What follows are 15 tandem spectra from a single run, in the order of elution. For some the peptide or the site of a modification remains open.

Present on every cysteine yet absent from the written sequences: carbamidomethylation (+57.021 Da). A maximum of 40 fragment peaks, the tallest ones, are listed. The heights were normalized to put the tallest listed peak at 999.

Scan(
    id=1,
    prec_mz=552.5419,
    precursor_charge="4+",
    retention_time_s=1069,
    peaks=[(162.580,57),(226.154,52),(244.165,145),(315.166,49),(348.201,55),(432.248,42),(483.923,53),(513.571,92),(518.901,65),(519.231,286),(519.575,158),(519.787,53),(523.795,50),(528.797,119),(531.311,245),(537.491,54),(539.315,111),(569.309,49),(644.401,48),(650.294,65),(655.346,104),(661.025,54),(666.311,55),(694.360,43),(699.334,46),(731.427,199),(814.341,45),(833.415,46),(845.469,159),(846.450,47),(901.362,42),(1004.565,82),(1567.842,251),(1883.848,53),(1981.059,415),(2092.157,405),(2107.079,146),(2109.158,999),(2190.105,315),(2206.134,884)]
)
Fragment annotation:
* 244.165 = y_2
* 432.248 = y_4
* 531.311 = y_5
* 644.401 = y_6
* 731.427 = y_7
* 845.469 = y_8
* 833.415 = y_15^2+
* 315.166 = b_3
* 655.346 = b_18^3+
* 226.154 = y_2-H2O
* 1567.842 = y_15-H3PO4
* 1981.059 = y_19-H3PO4
Best hit: KADVKPQSNS[Phospho]VKNSIVTSPK 50% / KADVKPQS[Phospho]NSVKNSIVTSPK 40%
The fragments leave the site open.
From protein: calcium/calmodulin-dependent protein kinase (LOC113054696, A0A6P6KV90)

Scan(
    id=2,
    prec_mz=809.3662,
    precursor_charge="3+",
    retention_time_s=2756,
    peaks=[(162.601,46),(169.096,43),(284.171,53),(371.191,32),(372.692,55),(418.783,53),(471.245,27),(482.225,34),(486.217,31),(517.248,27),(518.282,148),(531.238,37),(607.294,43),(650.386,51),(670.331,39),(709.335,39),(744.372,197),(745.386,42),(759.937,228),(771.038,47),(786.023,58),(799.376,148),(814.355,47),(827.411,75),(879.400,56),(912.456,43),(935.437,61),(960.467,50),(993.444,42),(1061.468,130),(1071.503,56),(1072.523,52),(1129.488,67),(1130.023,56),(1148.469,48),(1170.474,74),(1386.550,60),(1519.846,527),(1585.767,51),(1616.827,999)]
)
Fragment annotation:
* 284.171 = y_2
* 518.282 = y_4
* 744.372 = y_6
* 372.692 = y_6^2+
* 1170.474 = y_10
* 1386.550 = y_12
* 814.355 = y_14^2+
* 935.437 = y_16^2+
* 1129.488 = y_20^2+
* 169.096 = b_2
* 670.331 = b_7
* 799.376 = b_8
* 912.456 = b_9
* 827.411 = y_7-H3PO4
* 1072.523 = y_10-H3PO4
* 371.191 = internal-EIQ
* 471.245 = internal-DLEI
* 486.217 = internal-PSSVD
Best hit: APSSVDLEIQSEGTST[Phospho]PEPHHK 90% / APSSVDLEIQSEGTS[Phospho]TPEPHHK 5%
The fragments leave the site open.
Elemental formula: C99H157N28O41P | From protein: Cdc42 effector protein 4-like (LOC113067707, A0A6P6MIR3)

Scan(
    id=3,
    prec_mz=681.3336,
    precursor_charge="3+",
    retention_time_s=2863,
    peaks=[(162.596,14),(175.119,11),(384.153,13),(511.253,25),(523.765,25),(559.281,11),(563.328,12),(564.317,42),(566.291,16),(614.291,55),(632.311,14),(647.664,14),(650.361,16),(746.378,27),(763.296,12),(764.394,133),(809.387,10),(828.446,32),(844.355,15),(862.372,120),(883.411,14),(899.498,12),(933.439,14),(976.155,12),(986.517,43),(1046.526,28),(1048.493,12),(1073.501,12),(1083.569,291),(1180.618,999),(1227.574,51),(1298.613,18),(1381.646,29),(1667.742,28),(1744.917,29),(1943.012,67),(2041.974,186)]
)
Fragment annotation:
* 175.119 = y_1
* 563.328 = y_4
* 828.446 = y_7
* 986.517 = y_9
* 1083.569 = y_10
* 1180.618 = y_11
* 763.296 = b_7
* 862.372 = b_8
* 511.253 = b_5-H3PO4
* 764.394 = b_8-H3PO4
* 844.355 = b_8-H2O
* 2041.974 = parent
Best hit: TPKDS[Phospho]PGVPPSAGAHQLFR 75% / T[Phospho]PKDSPGVPPSAGAHQLFR 25%
The fragments leave the site open.

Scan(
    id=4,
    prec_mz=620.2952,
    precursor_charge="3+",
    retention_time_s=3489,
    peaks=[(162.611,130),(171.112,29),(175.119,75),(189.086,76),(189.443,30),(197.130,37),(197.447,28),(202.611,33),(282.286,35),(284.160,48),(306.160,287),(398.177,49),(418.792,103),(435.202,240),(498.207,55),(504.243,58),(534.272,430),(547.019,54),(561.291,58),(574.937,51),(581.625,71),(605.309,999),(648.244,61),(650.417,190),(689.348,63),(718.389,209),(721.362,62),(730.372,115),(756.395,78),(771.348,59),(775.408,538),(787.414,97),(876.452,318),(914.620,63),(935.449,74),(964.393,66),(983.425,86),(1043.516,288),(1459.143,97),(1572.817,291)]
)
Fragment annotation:
* 175.119 = y_1
* 306.160 = y_2
* 435.202 = y_3
* 534.272 = y_4
* 605.309 = y_5
* 718.389 = y_6
* 775.408 = y_7
* 876.452 = y_8
* 189.086 = b_2
* 983.425 = b_8
* 730.372 = y_13-H3PO4^2+
* 1572.817 = y_14-H3PO4
* 284.160 = b_3-H2O
* 756.395 = b_7-H3PO4
* 1043.516 = b_10-H3PO4
* 171.112 = internal-GL
Best hit: STIQRS[Phospho]TETGLAVEMR 75% / STIQRST[Phospho]ETGLAVEMR 25%
The fragments leave the site open.

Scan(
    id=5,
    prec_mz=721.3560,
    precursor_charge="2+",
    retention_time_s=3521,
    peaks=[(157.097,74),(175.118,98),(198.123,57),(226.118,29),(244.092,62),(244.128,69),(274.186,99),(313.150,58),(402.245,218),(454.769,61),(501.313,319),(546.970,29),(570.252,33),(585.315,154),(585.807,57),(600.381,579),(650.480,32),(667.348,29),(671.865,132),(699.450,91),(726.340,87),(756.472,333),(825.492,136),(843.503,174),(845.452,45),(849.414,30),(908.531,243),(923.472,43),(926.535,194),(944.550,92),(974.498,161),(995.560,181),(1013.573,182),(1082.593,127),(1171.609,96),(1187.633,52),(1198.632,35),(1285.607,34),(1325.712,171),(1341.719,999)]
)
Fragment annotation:
* 175.118 = y_1
* 274.186 = y_2
* 402.245 = y_3
* 501.313 = y_4
* 600.381 = y_5
* 699.450 = y_6
* 756.472 = y_7
* 923.472 = y_8
* 1285.607 = y_12
* 157.097 = b_2
* 244.128 = b_3
* 825.492 = y_8-H3PO4
* 926.535 = y_9-H3PO4
* 1013.573 = y_10-H3PO4
* 1187.633 = y_12-H3PO4
* 226.118 = b_3-H2O
* 313.150 = b_4-H2O
Best hit: GVSSSTS[Phospho]GVVVQVR 45% / GVSSS[Phospho]TSGVVVQVR 40% / GVSSST[Phospho]SGVVVQVR 5% / GVSS[Phospho]STSGVVVQVR 5%
The fragments leave the site open.

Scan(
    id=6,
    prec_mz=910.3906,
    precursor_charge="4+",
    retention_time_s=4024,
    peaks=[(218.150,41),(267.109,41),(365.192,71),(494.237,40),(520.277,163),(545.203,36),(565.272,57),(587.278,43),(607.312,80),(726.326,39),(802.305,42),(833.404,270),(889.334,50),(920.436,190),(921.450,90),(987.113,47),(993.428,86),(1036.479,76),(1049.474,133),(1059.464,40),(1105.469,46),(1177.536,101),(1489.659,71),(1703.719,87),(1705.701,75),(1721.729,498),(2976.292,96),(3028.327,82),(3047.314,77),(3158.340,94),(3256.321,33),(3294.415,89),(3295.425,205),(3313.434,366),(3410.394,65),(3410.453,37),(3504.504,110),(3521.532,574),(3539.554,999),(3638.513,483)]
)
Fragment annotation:
* 218.150 = y_2
* 1036.479 = y_10
* 587.278 = y_11^2+
* 726.326 = y_13^2+
* 993.428 = y_18^2+
* 365.192 = b_3
* 494.237 = b_4
* 565.272 = b_5
* 833.404 = y_8-NH3
* 2976.292 = y_27-H3PO4
* 3047.314 = y_28-H3PO4
* 3256.321 = y_29-H2O
* 3313.434 = y_30-H3PO4
* 3638.513 = parent
Best hit: VQHEAPLS[Phospho]SKEHDDGTNFDYDHDAFLGEGEAK 40% / VQHEAPLSS[Phospho]KEHDDGTNFDYDHDAFLGEGEAK 40% / none of these 20%
The fragments leave the site open.
From protein: Calumenin-A (LOC113047998, A0A6P6K232)

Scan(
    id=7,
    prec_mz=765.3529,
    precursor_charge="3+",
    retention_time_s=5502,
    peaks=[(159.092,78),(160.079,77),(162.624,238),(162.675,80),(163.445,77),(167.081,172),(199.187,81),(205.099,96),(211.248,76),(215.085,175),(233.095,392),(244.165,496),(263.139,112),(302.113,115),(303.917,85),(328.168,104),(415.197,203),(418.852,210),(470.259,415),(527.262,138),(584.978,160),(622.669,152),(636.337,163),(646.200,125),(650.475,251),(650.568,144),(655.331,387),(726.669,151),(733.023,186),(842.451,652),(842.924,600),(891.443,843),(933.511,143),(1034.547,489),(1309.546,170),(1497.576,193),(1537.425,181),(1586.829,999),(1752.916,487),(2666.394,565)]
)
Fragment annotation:
* 244.165 = y_2
* 470.259 = y_4
* 842.924 = y_15^2+
* 891.443 = y_16^2+
* 233.095 = b_2
* 636.337 = y_6-H2O
* 1034.547 = y_10-H3PO4
* 1586.829 = y_15-H3PO4
* 842.451 = y_16-H3PO4^2+
* 215.085 = b_2-H2O
* 328.168 = b_3-H2O
* 415.197 = b_4-H3PO4
* 205.099 = a_2
Best hit: MTIS[Phospho]PPPETKPTLS[Phospho]PSPEPK 45% / MTIS[Phospho]PPPETKPTLSPS[Phospho]PEPK 40% / none of these 15%
The fragments leave the site open.
From protein: Uncharacterized protein LOC113116427 (LOC113116427, A0A6P6R3P4)

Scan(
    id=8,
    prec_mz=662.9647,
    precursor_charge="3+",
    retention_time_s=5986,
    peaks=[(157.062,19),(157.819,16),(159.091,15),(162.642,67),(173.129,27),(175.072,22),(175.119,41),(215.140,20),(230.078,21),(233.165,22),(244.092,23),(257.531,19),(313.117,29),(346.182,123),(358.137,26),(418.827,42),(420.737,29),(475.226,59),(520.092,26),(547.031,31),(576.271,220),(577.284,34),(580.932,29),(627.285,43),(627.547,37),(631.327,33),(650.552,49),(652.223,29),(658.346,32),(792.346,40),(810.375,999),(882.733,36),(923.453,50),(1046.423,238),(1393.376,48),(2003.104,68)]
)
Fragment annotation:
* 175.119 = y_1
* 346.182 = y_3
* 475.226 = y_4
* 576.271 = y_5
* 810.375 = y_7
* 923.453 = y_8
* 627.285 = y_12^2+
* 175.072 = b_2
* 157.062 = b_2-H2O
* 244.092 = b_3-H2O
* 358.137 = b_4-H2O
* 1046.423 = b_11-H2O
* 230.078 = internal-ND
Best hit: SSSNPFNDGASLFSTEGNR 90%
Elemental formula: C82H123N25O33 | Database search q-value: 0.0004

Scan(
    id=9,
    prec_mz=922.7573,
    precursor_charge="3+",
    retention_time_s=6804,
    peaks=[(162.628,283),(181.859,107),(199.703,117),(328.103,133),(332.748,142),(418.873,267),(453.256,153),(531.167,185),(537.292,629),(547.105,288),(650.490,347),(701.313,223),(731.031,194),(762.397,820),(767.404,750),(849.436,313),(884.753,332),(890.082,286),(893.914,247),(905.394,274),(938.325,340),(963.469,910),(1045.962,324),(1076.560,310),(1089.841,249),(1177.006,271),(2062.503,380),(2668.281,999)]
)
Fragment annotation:
* 537.292 = y_4
* 762.397 = y_6
* 849.436 = y_7
* 963.469 = y_8
* 1076.560 = y_9
* 453.256 = b_4-H3PO4
* 905.394 = b_8-H3PO4
* 890.082 = parent-H3PO4^3+
Best hit: RNS[Phospho]IGS[Phospho]LDSTIEGSIINSPQPHQR 70% / RNS[Phospho]IGSLDS[Phospho]TIEGSIINSPQPHQR 5% / none of these 25%
The fragments leave the site open.

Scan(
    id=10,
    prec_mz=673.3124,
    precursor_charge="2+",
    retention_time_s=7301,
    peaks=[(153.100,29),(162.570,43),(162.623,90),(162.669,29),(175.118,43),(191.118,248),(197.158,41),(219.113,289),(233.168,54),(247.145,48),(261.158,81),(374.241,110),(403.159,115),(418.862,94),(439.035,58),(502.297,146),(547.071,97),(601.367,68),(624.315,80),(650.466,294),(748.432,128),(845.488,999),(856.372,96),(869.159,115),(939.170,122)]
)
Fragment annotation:
* 374.241 = y_3
* 502.297 = y_4
* 601.367 = y_5
* 748.432 = y_6
* 845.488 = y_7
* 219.113 = b_2
* 403.159 = b_4-H3PO4
* 191.118 = a_2
* 247.145 = internal-FV
Best hit: AFS[Phospho]DPFVQNLK 99%
Elemental formula: C59H89N14O20P | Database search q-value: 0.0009

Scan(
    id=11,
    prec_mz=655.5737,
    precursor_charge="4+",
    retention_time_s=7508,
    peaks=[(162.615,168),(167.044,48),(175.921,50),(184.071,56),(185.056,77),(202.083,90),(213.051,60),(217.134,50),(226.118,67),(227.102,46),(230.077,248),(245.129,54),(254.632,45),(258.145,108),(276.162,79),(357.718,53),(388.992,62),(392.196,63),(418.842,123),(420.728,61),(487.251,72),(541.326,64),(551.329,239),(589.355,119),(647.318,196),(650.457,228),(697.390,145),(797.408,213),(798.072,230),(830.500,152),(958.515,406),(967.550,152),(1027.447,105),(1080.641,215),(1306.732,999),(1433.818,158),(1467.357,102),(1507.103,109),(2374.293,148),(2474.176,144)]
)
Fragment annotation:
* 589.355 = y_5
* 830.500 = y_7
* 967.550 = y_8
* 1080.641 = y_9
* 1306.732 = y_11
* 697.390 = y_12^2+
* 958.515 = y_16^2+
* 797.408 = y_21^3+
* 230.077 = b_2
* 258.145 = y_2-H2O
* 213.051 = b_2-NH3
* 202.083 = a_2
* 217.134 = internal-PF-CO
* 227.102 = internal-PE
* 245.129 = internal-PF
* 392.196 = internal-PFF
Best hit: NDGSSDKPFFMSPELHQILSIEK 90%
Elemental formula: C116H179N29O38S | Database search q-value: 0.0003

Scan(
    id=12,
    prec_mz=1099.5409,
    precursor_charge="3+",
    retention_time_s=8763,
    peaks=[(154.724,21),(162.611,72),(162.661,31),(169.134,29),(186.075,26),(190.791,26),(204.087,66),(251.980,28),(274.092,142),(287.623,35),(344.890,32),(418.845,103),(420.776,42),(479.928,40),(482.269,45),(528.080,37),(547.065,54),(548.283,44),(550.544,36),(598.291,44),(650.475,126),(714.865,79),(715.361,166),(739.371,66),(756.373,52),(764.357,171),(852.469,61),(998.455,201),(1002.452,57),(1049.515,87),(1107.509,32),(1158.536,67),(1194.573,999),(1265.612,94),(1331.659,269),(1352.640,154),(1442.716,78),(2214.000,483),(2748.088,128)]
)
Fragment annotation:
* 548.283 = y_6
* 764.357 = y_8
* 998.455 = y_10
* 1194.573 = y_12
* 1265.612 = y_13
* 1352.640 = y_14
* 2214.000 = y_22
* 1107.509 = y_22^2+
* 739.371 = b_7-NH3
Best hit: LLEQSNALLTPGTS[Phospho]PTQLSAPVSFSETGTGGR 45% / LLEQSNALLTPGT[Phospho]SPTQLSAPVSFSETGTGGR 5% / LLEQSNALLTPGTSPT[Phospho]QLSAPVSFSETGTGGR 5% / none of these 45%
The fragments leave the site open.

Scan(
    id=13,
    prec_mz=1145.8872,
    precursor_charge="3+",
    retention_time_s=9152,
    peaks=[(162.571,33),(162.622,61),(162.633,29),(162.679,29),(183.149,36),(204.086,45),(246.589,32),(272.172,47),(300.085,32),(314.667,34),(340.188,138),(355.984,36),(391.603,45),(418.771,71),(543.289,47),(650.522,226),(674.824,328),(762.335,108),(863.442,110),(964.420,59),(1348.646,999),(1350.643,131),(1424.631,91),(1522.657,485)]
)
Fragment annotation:
* 272.172 = y_2
* 863.442 = y_8
* 1348.646 = y_12
* 674.824 = y_12^2+
* 1522.657 = b_13
* 340.188 = internal-PLE
Best hit: [Gln->pyro-Glu]-QES[Phospho]FTVERPTANVPLELIPCIDGPTAHQPR 30% / [Gln->pyro-Glu]-QESFT[Phospho]VERPTANVPLELIPCIDGPTAHQPR 20% / [Gln->pyro-Glu]-QESFTVERPT[Phospho]ANVPLELIPCIDGPTAHQPR 15% / none of these 35%
The fragments leave the site open.

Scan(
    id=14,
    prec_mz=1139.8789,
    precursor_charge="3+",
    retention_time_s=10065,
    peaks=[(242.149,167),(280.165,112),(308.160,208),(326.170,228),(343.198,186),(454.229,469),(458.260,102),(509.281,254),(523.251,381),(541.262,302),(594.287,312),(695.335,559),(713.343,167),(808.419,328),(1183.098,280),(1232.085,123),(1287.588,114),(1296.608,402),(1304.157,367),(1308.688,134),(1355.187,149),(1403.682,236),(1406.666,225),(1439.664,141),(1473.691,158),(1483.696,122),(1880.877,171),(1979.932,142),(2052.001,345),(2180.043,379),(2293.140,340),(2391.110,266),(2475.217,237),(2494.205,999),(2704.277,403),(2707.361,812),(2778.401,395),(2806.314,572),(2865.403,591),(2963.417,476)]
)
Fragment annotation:
* 509.281 = y_4
* 1406.666 = y_12
* 1232.085 = y_22^2+
* 1296.608 = y_23^2+
* 2806.314 = y_25
* 1403.682 = y_25^2+
* 326.170 = b_3
* 454.229 = b_4
* 541.262 = b_5
* 713.343 = b_7
* 1308.688 = y_12-H3PO4
* 1183.098 = y_22-H3PO4^2+
* 2494.205 = y_23-H3PO4
* 1287.588 = y_23-H2O^2+
* 1304.157 = y_24-H3PO4^2+
* 1473.691 = y_27-H2O^2+
* 308.160 = b_3-H2O
* 523.251 = b_5-H2O
* 594.287 = b_6-H2O
* 695.335 = b_7-H2O
* 808.419 = b_8-H2O
* 2052.001 = b_20-NH3
* 2180.043 = b_21-H2O
* 242.149 = internal-LQ
* 343.198 = internal-TLQ
Best hit: [Gln->pyro-Glu]-QTLQSATIEAIEAVETVEDGEAIRGFS[Phospho]PQHK 90%
Elemental formula: C144H230N39O55P | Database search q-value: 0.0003

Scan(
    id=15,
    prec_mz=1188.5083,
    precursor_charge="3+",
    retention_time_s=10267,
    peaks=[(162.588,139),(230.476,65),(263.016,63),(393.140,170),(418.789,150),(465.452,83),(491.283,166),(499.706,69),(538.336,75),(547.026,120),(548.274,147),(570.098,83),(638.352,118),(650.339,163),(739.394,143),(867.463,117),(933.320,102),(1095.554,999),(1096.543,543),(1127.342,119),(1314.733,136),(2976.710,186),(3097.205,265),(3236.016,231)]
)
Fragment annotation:
* 491.283 = y_5
* 638.352 = y_6
* 739.394 = y_7
* 867.463 = y_8
* 1095.554 = y_10
* 548.274 = y_10^2+
* 393.140 = b_3
Best hit: YNDLLTLDDLENLTS[Phospho]DQS[Phospho]EEPMQTFSSGLK 15% / YNDLLT[Phospho]LDDLENLTSDQS[Phospho]EEPMQTFSSGLK 15% / YNDLLT[Phospho]LDDLENLTS[Phospho]DQSEEPMQTFSSGLK 10% / YNDLLTLDDLENLT[Phospho]SDQS[Phospho]EEPMQTFSSGLK 10% / none of these 50%
The fragments leave the site open.

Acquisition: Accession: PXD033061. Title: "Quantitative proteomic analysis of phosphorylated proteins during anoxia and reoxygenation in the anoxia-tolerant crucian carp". Species of origin: Carassius carassius. The study asks how protein phosphorylation in the brain and liver of the anoxia-tolerant crucian carp changes during anoxia and reoxygenation. Fish were kept 5 days in normoxia, 5 days in anoxia, or 5 days in anoxia followed by 1 day of reoxygenation, and phosphopeptides were quantified label-free. This deposit holds only brain runs. Recorded for this sample: material: brain; extract: phosphopeptides (TiO2 enrichment). The enzyme used for digestion was trypsin. The measurements were made on Q Exactive.